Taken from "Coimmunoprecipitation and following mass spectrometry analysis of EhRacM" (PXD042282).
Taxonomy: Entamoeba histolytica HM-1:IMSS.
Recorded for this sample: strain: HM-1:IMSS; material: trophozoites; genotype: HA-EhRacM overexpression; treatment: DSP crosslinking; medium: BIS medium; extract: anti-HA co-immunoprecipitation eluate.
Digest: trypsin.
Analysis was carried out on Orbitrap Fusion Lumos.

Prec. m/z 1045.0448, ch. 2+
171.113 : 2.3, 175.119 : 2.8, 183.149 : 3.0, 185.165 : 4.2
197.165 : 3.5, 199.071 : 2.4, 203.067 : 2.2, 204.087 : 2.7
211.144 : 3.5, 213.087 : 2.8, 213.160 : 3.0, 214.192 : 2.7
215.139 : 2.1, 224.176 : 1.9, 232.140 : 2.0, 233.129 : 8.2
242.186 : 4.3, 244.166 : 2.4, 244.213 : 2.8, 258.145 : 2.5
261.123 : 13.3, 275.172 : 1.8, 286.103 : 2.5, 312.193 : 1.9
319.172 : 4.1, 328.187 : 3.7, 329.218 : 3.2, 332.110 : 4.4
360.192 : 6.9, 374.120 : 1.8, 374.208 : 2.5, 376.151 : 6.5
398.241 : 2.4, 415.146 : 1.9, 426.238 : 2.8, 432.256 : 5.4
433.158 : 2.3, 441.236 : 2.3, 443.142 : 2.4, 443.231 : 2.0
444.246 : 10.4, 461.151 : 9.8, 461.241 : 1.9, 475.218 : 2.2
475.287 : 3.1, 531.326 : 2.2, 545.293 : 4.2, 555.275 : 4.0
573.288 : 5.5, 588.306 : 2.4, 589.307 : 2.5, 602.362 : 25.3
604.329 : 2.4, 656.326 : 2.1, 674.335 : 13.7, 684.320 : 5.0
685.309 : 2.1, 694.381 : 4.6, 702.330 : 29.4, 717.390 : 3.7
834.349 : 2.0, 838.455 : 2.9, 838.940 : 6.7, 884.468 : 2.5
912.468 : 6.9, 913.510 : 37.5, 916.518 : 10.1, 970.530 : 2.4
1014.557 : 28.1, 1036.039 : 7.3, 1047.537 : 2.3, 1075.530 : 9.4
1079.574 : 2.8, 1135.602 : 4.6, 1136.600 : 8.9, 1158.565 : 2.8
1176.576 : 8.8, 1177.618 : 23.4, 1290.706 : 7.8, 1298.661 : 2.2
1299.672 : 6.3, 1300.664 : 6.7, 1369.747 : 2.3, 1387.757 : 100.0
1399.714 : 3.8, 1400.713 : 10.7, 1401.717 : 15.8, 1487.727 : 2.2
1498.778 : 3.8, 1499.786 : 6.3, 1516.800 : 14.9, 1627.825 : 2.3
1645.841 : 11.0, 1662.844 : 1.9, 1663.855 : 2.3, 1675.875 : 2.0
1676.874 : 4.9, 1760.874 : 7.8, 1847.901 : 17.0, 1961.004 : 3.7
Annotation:
mz,ion
175.119,y1+
232.140,y2+
319.172,y3+
432.256,y4+
531.326,y5+
602.362,y6+
717.390,y7+
913.510,y9+
1014.557,y10+
1177.618,y11+
1290.706,y12+
1387.757,y13+
694.381,y13++
1516.800,y14+
1645.841,y15+
1760.874,y16+
1847.901,y17+
242.186,b2+
329.218,b3+
444.246,b4+
573.288,b5+
702.330,b6+
912.468,b8+
1075.530,b9+
1176.576,b10+
1487.727,b13+
1369.747,y13-H2O+
1498.778,y14-H2O+
1499.786,y14-NH3+
1627.825,y15-H2O+
224.176,b2-H2O+
312.193,b3-NH3+
426.238,b4-H2O+
555.275,b5-H2O+
684.320,b6-H2O+
685.309,b6-NH3+
1158.565,b10-H2O+
214.192,a2+
545.293,a5+
674.335,a6+
884.468,a8+
1047.537,a9+
1036.039,p-H2O++
171.113,int AV
183.149,int PL-CO
203.067,int SD
211.144,int PL
258.145,int LSG
332.110,int SDE
374.120,int DEE
374.208,int PLY
461.151,int SDEE
461.241,int YTPV
Sequence: KISDEEPLYTPVDAVLSGR
Probability correct: 99%
Modified residues: none; Formula: C92H149N23O32; Calculated mass: 2088.0739 Da; Precursor error: +0.5 ppm; Bonds covered: 16 of 18; Precursor neutral mass: 2088.075 Da; Residues the ladder does not order: K1-I2, P11-V12
Another precursor seems to contribute: LVDPYVTYGYPTLETVQK, charge 2, m/z 1043.54; its peaks: b2+ 213.160, y2+ 275.172, b3+ 328.187, y4+ 475.287, b5+ 588.306, y5+ 604.329, y10+ 1135.602, y11+ 1298.661, y12+ 1399.714